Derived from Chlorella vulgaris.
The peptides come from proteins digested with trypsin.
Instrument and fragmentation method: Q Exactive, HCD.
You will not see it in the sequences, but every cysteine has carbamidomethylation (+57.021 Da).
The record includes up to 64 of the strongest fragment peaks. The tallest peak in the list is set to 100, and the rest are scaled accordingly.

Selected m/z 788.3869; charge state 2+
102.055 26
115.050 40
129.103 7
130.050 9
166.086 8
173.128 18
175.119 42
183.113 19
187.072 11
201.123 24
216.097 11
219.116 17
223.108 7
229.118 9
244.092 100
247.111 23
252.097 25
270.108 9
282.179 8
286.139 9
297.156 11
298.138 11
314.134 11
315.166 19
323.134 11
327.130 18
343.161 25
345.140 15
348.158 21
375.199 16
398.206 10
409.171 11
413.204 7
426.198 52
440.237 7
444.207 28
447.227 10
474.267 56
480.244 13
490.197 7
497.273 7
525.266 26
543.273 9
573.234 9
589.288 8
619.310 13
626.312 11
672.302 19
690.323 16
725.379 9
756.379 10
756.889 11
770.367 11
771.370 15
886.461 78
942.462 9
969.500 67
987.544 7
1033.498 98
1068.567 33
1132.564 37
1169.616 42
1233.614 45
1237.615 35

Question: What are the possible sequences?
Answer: GGEVTVM[Oxidation]VPTDVAER - almost certain, 99%

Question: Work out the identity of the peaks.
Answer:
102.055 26 E immonium
115.050 40 b2
129.103 7 ?
130.050 9 ?
166.086 8 ?
173.128 18 int(VT-CO)
175.119 42 y1
183.113 19 int(VT-H2O)
187.072 11 int(GE)
201.123 24 int(VT)
216.097 11 a3
219.116 17 int(VM[Oxidation]-CO)
223.108 7 ?
229.118 9 int(EV)
244.092 100 b3
247.111 23 int(VM[Oxidation])
252.097 25 ?
270.108 9 ?
282.179 8 ?
286.139 9 int(GEV)
297.156 11 ?
298.138 11 ?
314.134 11 int(PTD)
315.166 19 a4
323.134 11 ?
327.130 18 ?
343.161 25 b4
345.140 15 ?
348.158 21 int(TVM[Oxidation])
375.199 16 y3
398.206 10 ?
409.171 11 ?
413.204 7 int(VPTD)
426.198 52 b5-H2O
440.237 7 ?
444.207 28 b5
447.227 10 int(VTVM[Oxidation])
474.267 56 y4
480.244 13 ?
490.197 7 ?
497.273 7 ?
525.266 26 b6-H2O
543.273 9 b6
573.234 9 ?
589.288 8 y5
619.310 13 ?
626.312 11 b7-CH4SO
672.302 19 b7-H2O
690.323 16 ?
725.379 9 b8-CH4SO
756.379 10 ?
756.889 11 ?
770.367 11 y7-NH3
771.370 15 b8-H2O
886.461 78 y8
942.462 9 ?
969.500 67 y9-CH4SO
987.544 7 ?
1033.498 98 y9
1068.567 33 y10-CH4SO
1132.564 37 y10
1169.616 42 y11-CH4SO
1233.614 45 y11
1237.615 35 ?

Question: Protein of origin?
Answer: Uncharacterized protein (D9Q98_002023, A0A9D4TW23), residues 284 to 298.

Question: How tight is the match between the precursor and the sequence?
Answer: m/z calculated: 788.3878. Resulting error: -1.1 ppm.

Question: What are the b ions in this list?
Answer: b2, b3, b4, b5 and b6.